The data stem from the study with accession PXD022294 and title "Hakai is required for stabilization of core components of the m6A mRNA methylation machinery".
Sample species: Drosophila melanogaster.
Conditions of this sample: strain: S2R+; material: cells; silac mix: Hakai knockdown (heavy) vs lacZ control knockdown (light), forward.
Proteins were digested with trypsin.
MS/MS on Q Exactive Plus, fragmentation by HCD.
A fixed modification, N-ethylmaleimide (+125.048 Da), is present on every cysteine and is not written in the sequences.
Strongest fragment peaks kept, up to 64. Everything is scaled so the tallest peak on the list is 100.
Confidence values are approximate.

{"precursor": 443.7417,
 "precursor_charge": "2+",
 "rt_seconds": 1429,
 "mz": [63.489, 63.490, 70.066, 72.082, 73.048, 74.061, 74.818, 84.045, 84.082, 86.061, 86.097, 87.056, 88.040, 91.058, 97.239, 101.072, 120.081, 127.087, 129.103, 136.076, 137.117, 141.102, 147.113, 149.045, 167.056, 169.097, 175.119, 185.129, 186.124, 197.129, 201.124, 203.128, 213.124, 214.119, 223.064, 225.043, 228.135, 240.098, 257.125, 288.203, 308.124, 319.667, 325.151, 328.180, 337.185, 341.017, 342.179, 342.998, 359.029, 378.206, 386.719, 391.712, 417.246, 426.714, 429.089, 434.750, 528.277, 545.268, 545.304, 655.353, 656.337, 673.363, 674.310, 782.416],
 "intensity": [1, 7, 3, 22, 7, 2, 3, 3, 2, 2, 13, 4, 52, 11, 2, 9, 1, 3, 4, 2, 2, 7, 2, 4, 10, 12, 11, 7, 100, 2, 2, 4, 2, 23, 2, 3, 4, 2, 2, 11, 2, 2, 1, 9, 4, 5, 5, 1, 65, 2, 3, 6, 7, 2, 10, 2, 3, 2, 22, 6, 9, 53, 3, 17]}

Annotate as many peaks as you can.
m/z 175.119: y_1 +R
m/z 288.203: y_2 +L
m/z 417.246: y_3 +E
m/z 545.304: y_4 +Q
m/z 673.363: y_5 +Q
m/z 337.185: y_5^2
m/z 386.719: y_6^2 +V
m/z 214.119: b_2 +NV
m/z 342.179: b_3 +Q
m/z 528.277: y_4-NH3
m/z 655.353: y_5-H2O
m/z 656.337: y_5-NH3
m/z 328.180: y_5-H2O^2
m/z 378.206: y_6-NH3^2
m/z 325.151: b_3-NH3
m/z 87.056: a_1
m/z 186.124: a_2
m/z 228.135: int VQ
m/z 257.125: int QQ
m/z 72.082: immonium V
m/z 84.045: immonium E-H2O
m/z 86.097: immonium L/I
m/z 101.072: immonium Q

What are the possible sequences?
NVQQELR
Certainty: firm, 98%